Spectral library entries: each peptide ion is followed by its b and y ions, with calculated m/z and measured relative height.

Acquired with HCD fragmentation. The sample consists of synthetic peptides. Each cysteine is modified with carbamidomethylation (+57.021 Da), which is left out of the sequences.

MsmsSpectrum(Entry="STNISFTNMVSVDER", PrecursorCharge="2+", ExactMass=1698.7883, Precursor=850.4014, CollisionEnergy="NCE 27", mz_array=np.array([175.119, 189.087, 303.130, 304.162, 416.214, 419.188, 503.246, 518.257, 605.289, 650.314, 704.357, 751.362, 756.362, 835.398, 865.405, 949.441, 996.445, 1050.488, 1095.514, 1197.557, 1284.589, 1397.673]), intensity_array=np.array([5, 3, 36, 17, 21, 17, 10, 6, 41, 4, 23, 4, 4, 14, 1, 28, 5, 50, 3, 43, 100, 5]), assignment=["y1", "b2", "b3", "y2", "b4", "y3", "b5", "y4", "y5", "b6", "y6", "b7", "y13^2", "y7", "b8", "y8", "b9", "y9", "b10", "y10", "y11", "y12"])

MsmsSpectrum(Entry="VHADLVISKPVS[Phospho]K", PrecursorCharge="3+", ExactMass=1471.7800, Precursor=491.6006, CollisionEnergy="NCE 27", mz_array=np.array([147.113, 237.135, 308.172, 318.179, 423.199, 510.232, 536.283, 635.351, 725.359, 748.435, 835.467, 838.443]), intensity_array=np.array([11, 54, 7, 4, 13, 3, 90, 100, 5, 14, 5, 4]), assignment=["y1", "b2", "b3", "b6^2", "b4", "y4", "b5", "b6", "y6", "b7", "b8", "y7"])

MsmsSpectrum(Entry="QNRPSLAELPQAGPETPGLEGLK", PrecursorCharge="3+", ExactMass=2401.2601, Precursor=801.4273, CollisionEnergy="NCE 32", mz_array=np.array([147.113, 317.218, 357.213, 384.212, 399.210, 446.261, 448.733, 505.275, 520.785, 549.295, 553.801, 583.295, 616.366, 617.831, 648.843, 653.349, 696.379, 697.370, 713.419, 767.416, 814.467, 896.458, 943.509, 1009.543, 1040.562, 1080.587, 1097.584, 1106.595, 1168.621, 1234.654, 1296.679, 1305.691, 1362.712, 1393.732]), intensity_array=np.array([9, 8, 5, 4, 5, 5, 19, 10, 17, 3, 4, 3, 4, 3, 2, 8, 7, 44, 60, 9, 22, 88, 9, 100, 44, 2, 59, 2, 35, 7, 5, 5, 10, 16]), assignment=["y1", "y3", "y7^2", "b7^2", "b3", "y4", "b8^2", "b9^2", "y10^2", "y11^2", "b10^2", "b5", "y6", "b11^2", "y13^2", "b12^2", "b6", "y14^2", "y7", "b7", "y8", "b8", "y9", "b9", "y10", "y21^2", "y11", "b10", "y12", "b11", "y13", "b12", "b13", "y14"])

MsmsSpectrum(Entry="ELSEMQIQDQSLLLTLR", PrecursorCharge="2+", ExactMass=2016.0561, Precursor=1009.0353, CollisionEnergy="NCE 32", mz_array=np.array([175.119, 243.134, 288.203, 330.166, 389.251, 459.209, 502.335, 590.249, 615.419, 718.308, 728.503, 815.535, 831.392, 943.594, 1058.620, 1186.679, 1299.763, 1427.822, 1558.862]), intensity_array=np.array([26, 15, 13, 9, 43, 16, 36, 11, 27, 10, 12, 27, 5, 43, 53, 100, 64, 37, 18]), assignment=["y1", "b2", "y2", "b3", "y3", "b4", "y4", "b5", "y5", "b6", "y6", "y7", "b7", "y8", "y9", "y10", "y11", "y12", "y13"])